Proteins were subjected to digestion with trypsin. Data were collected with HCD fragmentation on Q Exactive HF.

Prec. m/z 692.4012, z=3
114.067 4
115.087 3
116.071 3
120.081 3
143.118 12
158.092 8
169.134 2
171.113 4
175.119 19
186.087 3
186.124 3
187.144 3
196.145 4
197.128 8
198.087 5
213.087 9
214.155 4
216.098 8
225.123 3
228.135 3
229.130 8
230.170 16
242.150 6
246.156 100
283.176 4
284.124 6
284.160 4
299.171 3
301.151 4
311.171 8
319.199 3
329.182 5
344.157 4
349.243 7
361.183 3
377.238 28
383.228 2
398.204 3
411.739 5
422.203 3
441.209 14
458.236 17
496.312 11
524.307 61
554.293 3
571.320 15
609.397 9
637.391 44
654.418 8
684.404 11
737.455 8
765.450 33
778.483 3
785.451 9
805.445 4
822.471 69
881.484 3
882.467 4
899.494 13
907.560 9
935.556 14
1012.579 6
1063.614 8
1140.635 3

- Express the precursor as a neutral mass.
  (m/z − 1.00728) × 3 = 2074.182 Da.

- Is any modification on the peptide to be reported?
  Yes, this peptide carries a TMT 6/10/11-plex tag on the N-terminus.

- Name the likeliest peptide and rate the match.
  [TMT6plex]-FFLQGIQLNTILPDAR
Posterior probability: 99%
Runners-up: nothing close

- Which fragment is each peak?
  120.081 [imm(F)] | 143.118 [int. GI-CO] | 158.092 [y1-NH3+] | 171.113 [int. GI] | 175.119 [y1+] | 186.087 [int. QG] | 198.087 [int. NT-H2O] | 213.087 [int. PD] | 214.155 [int. LQ-CO] | 216.098 [int. NT] | 228.135 [int. LN] | 229.130 [y2-NH3+] | 230.170 [intact tag] | 242.150 [int. LQ] | 246.156 [y2+] | 284.124 [int. PDA] | 299.171 [int. LQG] | 311.171 [int. LNT-H2O] | 329.182 [int. LNT] | 344.157 [y3-NH3+] | 349.243 [a1+] | 361.183 [y3+] | 377.238 [b1+] | 441.209 [y4-NH3+] | 458.236 [y4+] | 496.312 [a2+] | 524.307 [b2+] | 554.293 [y5-NH3+] | 571.320 [y5+] | 609.397 [a3+] | 637.391 [b3+] | 684.404 [y6+] | 737.455 [a4+] | 765.450 [b4+] | 785.451 [y7+] | 805.445 [b5-NH3+] | 822.471 [b5+] | 881.484 [y8-H2O+] | 882.467 [y8-NH3+] | 899.494 [y8+] | 907.560 [a6+] | 935.556 [b6+] | 1012.579 [y9+] | 1063.614 [b7+] | 1140.635 [y10+]

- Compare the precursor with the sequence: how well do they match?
  m/z calculated: 692.3999. Resulting error: +1.9 ppm.

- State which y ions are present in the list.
  y1, y2, y3, y4, y5, y6, y7, y8, y9 and y10.